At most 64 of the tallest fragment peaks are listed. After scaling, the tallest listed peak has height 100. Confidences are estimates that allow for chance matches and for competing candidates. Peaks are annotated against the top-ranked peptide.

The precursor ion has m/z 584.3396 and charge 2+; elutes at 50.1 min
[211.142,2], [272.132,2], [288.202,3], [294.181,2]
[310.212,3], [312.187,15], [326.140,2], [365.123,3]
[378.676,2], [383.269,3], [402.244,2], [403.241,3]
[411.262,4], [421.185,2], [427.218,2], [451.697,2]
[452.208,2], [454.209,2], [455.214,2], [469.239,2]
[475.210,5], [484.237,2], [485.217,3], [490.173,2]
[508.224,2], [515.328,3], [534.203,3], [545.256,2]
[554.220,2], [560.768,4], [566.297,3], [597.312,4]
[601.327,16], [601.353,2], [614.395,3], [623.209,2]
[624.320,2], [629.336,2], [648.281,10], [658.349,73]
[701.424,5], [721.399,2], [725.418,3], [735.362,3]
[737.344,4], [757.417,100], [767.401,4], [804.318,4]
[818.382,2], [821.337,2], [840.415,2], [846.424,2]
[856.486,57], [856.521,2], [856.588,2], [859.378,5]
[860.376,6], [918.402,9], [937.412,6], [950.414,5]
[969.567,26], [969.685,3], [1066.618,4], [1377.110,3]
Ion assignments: internal-PL at 211.142, y(2) at 288.202, b(3)-H2O at 294.181, internal-PLV at 310.212, b(3) at 312.187, b(4) at 411.262, internal-PSEL at 427.218, y(5) at 601.327, y(6) at 658.349, y(7) at 757.417, y(8) at 856.486, y(9) at 969.567, y(10) at 1066.618
Proposed sequence: TPLVVGPSELR 0.99
Calculated mass: 1166.6659 Da; Error: -1.1 ppm; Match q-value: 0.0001; From protein: Zona pellucida protein AX 4 isoform X1 (zpax4, A0A6P6PNG0); Location: 385-395; Order taken from the database: P7-E9, L10-R11

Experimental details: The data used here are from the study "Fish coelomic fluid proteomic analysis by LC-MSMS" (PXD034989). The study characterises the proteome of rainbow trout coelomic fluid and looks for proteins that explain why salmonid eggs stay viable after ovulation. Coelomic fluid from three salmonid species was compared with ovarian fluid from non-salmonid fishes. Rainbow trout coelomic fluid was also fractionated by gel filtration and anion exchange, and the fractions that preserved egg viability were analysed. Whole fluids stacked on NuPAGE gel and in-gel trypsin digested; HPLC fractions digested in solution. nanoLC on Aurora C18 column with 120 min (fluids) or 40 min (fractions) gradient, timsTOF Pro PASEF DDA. Proteins were digested with trypsin. Instrument used: timsTOF Pro.